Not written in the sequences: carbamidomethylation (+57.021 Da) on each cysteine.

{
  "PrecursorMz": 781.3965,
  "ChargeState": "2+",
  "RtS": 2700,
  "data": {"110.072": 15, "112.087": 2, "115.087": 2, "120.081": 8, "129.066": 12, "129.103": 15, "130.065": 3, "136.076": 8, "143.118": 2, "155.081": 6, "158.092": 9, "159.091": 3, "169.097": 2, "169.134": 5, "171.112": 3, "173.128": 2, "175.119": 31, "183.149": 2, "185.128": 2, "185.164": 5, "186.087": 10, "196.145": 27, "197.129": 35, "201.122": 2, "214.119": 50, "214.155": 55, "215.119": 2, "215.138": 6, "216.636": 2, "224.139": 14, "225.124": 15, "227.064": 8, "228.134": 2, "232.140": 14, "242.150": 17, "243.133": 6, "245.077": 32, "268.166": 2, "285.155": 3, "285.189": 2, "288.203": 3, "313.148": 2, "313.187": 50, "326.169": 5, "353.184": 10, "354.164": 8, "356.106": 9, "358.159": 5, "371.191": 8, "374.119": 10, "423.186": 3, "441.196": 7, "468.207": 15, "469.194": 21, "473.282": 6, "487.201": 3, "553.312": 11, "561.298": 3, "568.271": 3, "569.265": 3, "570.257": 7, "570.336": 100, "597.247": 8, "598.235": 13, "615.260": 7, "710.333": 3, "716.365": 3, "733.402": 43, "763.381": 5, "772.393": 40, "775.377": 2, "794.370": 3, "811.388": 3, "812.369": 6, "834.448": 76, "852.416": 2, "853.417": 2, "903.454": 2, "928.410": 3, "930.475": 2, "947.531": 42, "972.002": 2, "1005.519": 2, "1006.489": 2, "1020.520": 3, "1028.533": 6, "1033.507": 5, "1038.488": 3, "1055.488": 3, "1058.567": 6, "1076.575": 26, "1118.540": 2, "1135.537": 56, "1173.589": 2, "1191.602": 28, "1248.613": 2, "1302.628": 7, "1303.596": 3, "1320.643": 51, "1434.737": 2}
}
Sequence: QIEDELTYPGQIR
Est. probability: 0.99
Molecular formula: C68H108N18O24
Taxon: Frankia alni
Neutral mass: 1560.778 Da
Fragment assignments: 112.087 [immonium R-NH3] | 136.076 [immonium Y] | 155.081 [internal-PG] | 158.092 [y1-NH3] | 175.119 [y1] | 186.087 [internal-GQ] | 197.129 [internal-LT-H2O] | 214.155 [a2] | 215.138 [internal-LT] | 224.139 [b2-H2O] | 225.124 [b2-NH3] | 242.150 [b2] | 243.133 [internal-IE] | 245.077 [internal-ED] | 288.203 [y2] | 353.184 [b3-H2O] | 354.164 [b3-NH3] | 356.106 [internal-EDE-H2O] | 358.159 [internal-IED] | 371.191 [b3] | 374.119 [internal-EDE] | 468.207 [b4-H2O] | 469.194 [b4-NH3] | 473.282 [y4] | 487.201 [internal-IEDE] | 553.312 [y5-NH3] | 570.336 [y5] | 597.247 [b5-H2O] | 598.235 [b5-NH3] | 615.260 [b5] | 710.333 [b6-H2O] | 733.402 [y6] | 772.393 [prec-H2O^2] | 811.388 [b7-H2O] | 812.369 [b7-NH3] | 834.448 [y7] | 947.531 [y8] | 1058.567 [y9-H2O] | 1076.575 [y9] | 1173.589 [y10-H2O] | 1191.602 [y10] | 1302.628 [y11-H2O] | 1320.643 [y11]
Probably mixed in: VNVIPGEATAYVDGR, charge 2, m/z 780.91; its peaks: 214.119 [b2] | 232.140 [y2] | 313.187 [b3] | 852.416 [y8] | 1038.488 [y10] | 1135.537 [y11]

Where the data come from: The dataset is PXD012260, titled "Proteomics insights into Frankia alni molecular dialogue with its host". Species of origin: Frankia alni ACN14a. The protease here was trypsin. Data were collected on Q Exactive.